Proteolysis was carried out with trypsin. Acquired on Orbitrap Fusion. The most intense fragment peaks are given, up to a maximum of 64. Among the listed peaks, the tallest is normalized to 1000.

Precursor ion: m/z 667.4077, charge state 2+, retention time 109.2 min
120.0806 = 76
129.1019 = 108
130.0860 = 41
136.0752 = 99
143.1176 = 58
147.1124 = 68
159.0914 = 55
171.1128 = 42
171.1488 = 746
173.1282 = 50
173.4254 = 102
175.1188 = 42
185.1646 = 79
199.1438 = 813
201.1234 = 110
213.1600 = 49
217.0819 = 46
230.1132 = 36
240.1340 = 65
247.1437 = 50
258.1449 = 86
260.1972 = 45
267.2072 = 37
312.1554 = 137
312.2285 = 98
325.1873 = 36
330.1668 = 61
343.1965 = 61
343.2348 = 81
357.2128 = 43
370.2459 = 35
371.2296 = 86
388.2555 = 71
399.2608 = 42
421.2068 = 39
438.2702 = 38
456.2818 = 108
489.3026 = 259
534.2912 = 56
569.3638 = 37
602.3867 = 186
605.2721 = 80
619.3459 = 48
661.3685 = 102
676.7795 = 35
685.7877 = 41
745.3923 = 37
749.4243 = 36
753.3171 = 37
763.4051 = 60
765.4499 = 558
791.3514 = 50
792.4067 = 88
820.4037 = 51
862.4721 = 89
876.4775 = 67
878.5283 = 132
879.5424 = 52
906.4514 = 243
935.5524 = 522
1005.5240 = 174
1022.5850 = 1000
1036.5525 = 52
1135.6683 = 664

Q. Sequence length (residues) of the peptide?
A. Length: 12 residues.

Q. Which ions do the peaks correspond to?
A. y1-H2O = 129.1019, y1-NH3 = 130.0860, Y immonium = 136.0752, internal GI-CO = 143.1176, y1 = 147.1124, internal GI = 171.1128, a2 = 171.1488, internal IS-CO = 173.1282, internal VI-CO = 185.1646, b2 = 199.1438, internal IS = 201.1234, internal VI = 213.1600, internal TQ = 230.1132, internal ISG-H2O = 240.1340, internal ISG = 258.1449, y2 = 260.1972, b3 = 312.2285, internal ITQ-H2O = 325.1873, internal ITQ = 343.1965, internal VISG = 357.2128, y3-H2O = 370.2459, y3-NH3 = 371.2296, y3 = 388.2555, b4 = 399.2608, internal SGIY = 421.2068, b5-H2O = 438.2702, b5 = 456.2818, y4 = 489.3026, b6 = 569.3638, y5 = 602.3867, y6 = 765.4499, y7 = 878.5283, y8 = 935.5524, y9 = 1022.5850, y10 = 1135.6683

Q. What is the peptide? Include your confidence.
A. VVISGIYITQIK
Reliability: 99%

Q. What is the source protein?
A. Type II secretion system protein (ABID13_002862, A0A3E2VS82, Enterocloster citroniae), residues 114 to 125 (not unique: other genes encoding it, 1).

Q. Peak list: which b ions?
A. b2, b3, b4, b5 and b6.

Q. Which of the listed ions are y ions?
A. y1, y2, y3, y4, y5, y6, y7, y8, y9 and y10.

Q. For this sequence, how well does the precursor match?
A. With a calculated m/z of 667.4081, the error comes to -0.6 ppm.